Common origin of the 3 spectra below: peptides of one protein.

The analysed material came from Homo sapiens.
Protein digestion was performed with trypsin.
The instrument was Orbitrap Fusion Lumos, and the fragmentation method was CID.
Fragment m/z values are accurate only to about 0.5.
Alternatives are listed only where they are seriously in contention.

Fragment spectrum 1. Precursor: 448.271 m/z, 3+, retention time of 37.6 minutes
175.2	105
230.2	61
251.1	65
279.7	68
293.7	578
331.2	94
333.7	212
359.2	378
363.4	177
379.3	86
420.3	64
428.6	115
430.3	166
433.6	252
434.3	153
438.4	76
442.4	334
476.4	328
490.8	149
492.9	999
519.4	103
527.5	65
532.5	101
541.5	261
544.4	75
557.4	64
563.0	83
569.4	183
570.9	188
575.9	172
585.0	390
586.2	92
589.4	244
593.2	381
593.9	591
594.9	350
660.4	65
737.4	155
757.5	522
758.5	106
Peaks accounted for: y1 +R 175.2, y3 +TS 363.4, y4 +L 476.4, y5 +L 589.4, y6 +A 660.4, y7 +P 757.5, y7++ 379.3, y9++ +AR 492.9, b1 +(tmt)-E 359.2, b2 +A 430.3, b3++ +R 293.7, b6++ +PAL 434.3, b7++ +L 490.8, b8++ +T 541.5, b9++ +S 585.0, b3-NH3 569.4, b5-NH3 737.4, b8-H2O++ 532.5, b9-H2O++ 575.9, parent-H2O+++ 442.4, y7 iso1 758.5
Candidate sequences:
1) (tmt)-EARPALLTSR (confidence 0.99)

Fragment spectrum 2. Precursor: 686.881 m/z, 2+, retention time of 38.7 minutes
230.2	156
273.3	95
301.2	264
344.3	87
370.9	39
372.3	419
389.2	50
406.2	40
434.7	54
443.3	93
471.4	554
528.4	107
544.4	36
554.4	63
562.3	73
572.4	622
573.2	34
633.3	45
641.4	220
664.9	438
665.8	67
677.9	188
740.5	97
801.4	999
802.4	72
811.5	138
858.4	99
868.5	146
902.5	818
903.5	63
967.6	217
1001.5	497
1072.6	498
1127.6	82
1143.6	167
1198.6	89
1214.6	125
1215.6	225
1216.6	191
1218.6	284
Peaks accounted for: y3 +C(cam)AR 406.2, y5 +GV 562.3, y6 +A 633.3, y8 +PA 801.4, y9 +T 902.5, y10 +V 1001.5, y11 +A 1072.6, b1 +(tmt)-A 301.2, b2 +A 372.3, b3 +V 471.4, b4 +T 572.4, b6 +PA 740.5, b7 +A 811.5, b8 +G 868.5, b9 +V 967.6, b10 +C(cam) 1127.6, b11 +A 1198.6, y3-NH3 389.2, b4-H2O 554.4, a1 273.3, a2 344.3, a3 443.3, a4 544.4, a5 641.4, parent-H2O++ 677.9, b4 iso1 573.2, y8 iso1 802.4, y9 iso1 903.5
Candidate sequences:
1) (tmt)-AAVTPAAGVC(cam)AR (confidence 0.99)

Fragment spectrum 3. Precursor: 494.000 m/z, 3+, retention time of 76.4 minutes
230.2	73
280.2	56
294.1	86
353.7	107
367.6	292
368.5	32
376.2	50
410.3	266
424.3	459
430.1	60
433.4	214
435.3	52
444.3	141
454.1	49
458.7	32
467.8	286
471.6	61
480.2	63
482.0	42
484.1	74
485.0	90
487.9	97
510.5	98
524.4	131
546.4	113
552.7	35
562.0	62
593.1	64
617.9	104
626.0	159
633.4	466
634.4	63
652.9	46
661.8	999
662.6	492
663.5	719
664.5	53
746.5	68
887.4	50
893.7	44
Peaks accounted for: y1 +K(tmt) 376.2, y2 +G 433.4, y3 +L 546.4, y4 +S 633.4, y5 +I 746.5, y6 +F 893.7, b1++ +(tmt)-K(tmt) 294.1, b2++ +F 367.6, b3++ +I 424.3, b4++ +S 467.8, b5++ +L 524.4, y4 iso1 634.4
Candidate sequences:
1) (tmt)-K(tmt)FISLGK(tmt) (confidence 0.99)

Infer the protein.
Telomerase reverse transcriptase (TERT, O14746).

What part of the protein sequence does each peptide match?
AAVTPAAGVCAR (417-428), KFISLGK (493-499), EARPALLTSR (611-620).

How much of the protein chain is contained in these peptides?
Of the 1132 residues in the protein, the peptides cover 29, or 3%.